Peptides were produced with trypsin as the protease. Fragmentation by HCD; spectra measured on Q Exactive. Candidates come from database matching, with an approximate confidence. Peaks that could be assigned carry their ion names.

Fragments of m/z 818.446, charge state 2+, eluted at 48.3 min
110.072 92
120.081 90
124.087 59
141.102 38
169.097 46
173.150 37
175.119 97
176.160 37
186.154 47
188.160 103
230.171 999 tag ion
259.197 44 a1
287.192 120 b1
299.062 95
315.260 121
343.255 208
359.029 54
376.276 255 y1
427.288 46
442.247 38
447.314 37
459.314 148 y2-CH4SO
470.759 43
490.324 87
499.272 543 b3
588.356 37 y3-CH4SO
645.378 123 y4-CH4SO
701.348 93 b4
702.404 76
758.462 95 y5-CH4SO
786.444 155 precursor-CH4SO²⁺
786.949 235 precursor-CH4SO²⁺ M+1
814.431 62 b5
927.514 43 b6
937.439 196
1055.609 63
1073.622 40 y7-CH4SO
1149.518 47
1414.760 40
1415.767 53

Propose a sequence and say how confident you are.
[+229.1629]-GPDW[+15.9949]ILGEM[+15.9949]K[+229.1629]
ID confidence: good

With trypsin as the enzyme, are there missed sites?
None present.

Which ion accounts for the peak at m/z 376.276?
The signal at m/z 376.276 is annotated y1: the last residue (K), charge 1+.